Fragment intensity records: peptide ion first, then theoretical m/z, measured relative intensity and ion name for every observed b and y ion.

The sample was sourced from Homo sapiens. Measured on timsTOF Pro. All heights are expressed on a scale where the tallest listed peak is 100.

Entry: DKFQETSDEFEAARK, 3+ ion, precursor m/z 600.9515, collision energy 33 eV
-----
1282.5909 = 34 = y11+
965.4687 = 90 = y8+
951.4054 = 65 = b8+
779.3626 = 91 = y13++
721.3992 = 28 = y6+
648.2988 = 91 = b5+
574.3307 = 51 = y5+
519.2562 = 82 = b4+
445.2881 = 86 = y4+
374.2510 = 100 = y3+
-----

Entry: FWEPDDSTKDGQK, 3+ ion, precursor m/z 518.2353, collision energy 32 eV
-----
1090.5011 = 15 = y10+
993.4484 = 28 = y9+
878.4214 = 19 = y8+
763.3945 = 56 = y7+
676.3624 = 24 = y6+
575.3148 = 52 = y5+
545.7542 = 100 = y10++
447.2198 = 62 = y4+
439.7143 = 77 = y8++
288.1610 = 50 = y5++
-----

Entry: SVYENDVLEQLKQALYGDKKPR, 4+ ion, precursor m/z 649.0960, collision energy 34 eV
-----
1175.6531 = 20 = y10+
1058.0814 = 65 = y18++
976.5574 = 67 = y8+
943.5466 = 59 = y16++
894.0123 = 66 = y15++
863.4734 = 79 = y7+
837.4703 = 43 = y14++
772.9490 = 48 = y13++
708.9197 = 80 = y12++
708.2835 = 80 = b6+
700.4100 = 75 = y6+
643.3886 = 8 = y5+
524.3009 = 100 = y9++
-----

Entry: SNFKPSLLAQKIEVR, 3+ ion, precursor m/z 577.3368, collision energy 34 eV
-----
1156.7048 = 51 = y10+
958.5356 = 20 = b9+
843.5047 = 28 = y7+
774.4145 = 28 = b7+
772.4676 = 21 = y6+
691.4299 = 100 = y12++
644.4090 = 16 = y5+
627.3824 = 74 = y11++
516.3140 = 33 = y4+
477.2456 = 35 = b4+
403.2299 = 30 = y3+
274.1874 = 47 = y2+
-----

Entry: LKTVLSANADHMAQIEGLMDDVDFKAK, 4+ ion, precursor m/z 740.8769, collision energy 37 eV
-----
1367.6511 = 58 = y12+
1238.6085 = 35 = y11+
1068.5031 = 81 = y9+
1013.5626 = 100 = b10+
937.4625 = 35 = y8+
740.8824 = 49 = b14++
676.8532 = 89 = b13++
608.3402 = 12 = y5+
-----

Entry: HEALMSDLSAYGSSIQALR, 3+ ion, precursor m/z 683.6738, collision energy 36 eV
-----
1152.6007 = 18 = y11+
1065.5687 = 25 = y10+
1055.4827 = 22 = b10+
994.5316 = 30 = y9+
984.4455 = 23 = b9+
897.4135 = 44 = b8+
831.4683 = 100 = y8+
784.3294 = 71 = b7+
774.4468 = 38 = y7+
687.4148 = 13 = y6+
669.3025 = 32 = b6+
600.3828 = 31 = y5+
582.2704 = 56 = b5+
487.2987 = 39 = y4+
451.2299 = 67 = b4+
449.2104 = 38 = b8++
338.1459 = 17 = b3+
288.2030 = 37 = y2+
267.1088 = 38 = b2+
-----

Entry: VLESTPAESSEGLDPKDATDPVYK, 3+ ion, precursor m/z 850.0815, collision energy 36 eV
-----
1168.5425 = 75 = y22++
1133.5837 = 64 = y10+
1104.0211 = 69 = y21++
1060.5051 = 100 = y20++
1009.9813 = 84 = y19++
1001.4786 = 7 = b10+
961.4549 = 75 = y18++
861.4150 = 59 = y16++
530.2820 = 52 = b5+
506.2973 = 40 = y4+
429.2344 = 51 = b4+
342.2024 = 79 = b3+
-----

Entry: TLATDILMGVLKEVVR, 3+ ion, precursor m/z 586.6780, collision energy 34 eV
-----
1371.8029 = 47 = y12+
1143.6918 = 14 = y10+
1030.6078 = 82 = y9+
899.5673 = 97 = y8+
842.5458 = 40 = y7+
772.4474 = 100 = y14++
743.4774 = 67 = y6+
742.9233 = 44 = b14++
736.9289 = 55 = y13++
693.3891 = 12 = b13++
686.4050 = 67 = y12++
630.3933 = 52 = y5+
628.8916 = 63 = y11++
615.3348 = 25 = b6+
572.3495 = 42 = y10++
515.8075 = 61 = y9++
502.2984 = 46 = y4+
450.2873 = 61 = y8++
373.2558 = 42 = y3+
-----